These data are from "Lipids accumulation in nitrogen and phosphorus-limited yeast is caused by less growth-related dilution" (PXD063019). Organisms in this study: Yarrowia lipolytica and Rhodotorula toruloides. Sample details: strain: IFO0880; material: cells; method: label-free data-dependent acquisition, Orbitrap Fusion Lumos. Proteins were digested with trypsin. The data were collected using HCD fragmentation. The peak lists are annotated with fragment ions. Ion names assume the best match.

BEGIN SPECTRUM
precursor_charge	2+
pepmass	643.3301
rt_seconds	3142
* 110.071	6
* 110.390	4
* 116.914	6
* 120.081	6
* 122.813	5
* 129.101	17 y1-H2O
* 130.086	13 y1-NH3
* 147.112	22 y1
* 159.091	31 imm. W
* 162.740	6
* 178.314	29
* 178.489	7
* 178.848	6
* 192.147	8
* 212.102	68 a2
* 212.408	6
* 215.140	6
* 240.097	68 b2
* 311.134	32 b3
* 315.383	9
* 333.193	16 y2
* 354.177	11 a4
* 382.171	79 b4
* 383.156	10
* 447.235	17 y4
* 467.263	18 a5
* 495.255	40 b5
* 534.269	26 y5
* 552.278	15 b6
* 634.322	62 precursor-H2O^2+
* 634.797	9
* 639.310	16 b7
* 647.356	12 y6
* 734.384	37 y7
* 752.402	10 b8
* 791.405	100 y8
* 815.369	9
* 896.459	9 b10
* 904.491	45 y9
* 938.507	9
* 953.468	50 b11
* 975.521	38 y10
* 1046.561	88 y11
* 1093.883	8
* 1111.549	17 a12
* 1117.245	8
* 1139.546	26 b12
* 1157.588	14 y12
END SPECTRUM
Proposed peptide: QE[Dehydrated]AAIGSLSGGWK - 90%
Modifications: dehydration on E2 | Formula: C57H88N16O18 | Monoisotopic mass: 1284.6462 Da | Error: -0.5 ppm | Explained intensity: 86% | Bond coverage: 12 of 12 | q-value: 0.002 | Stretches of unproven order: none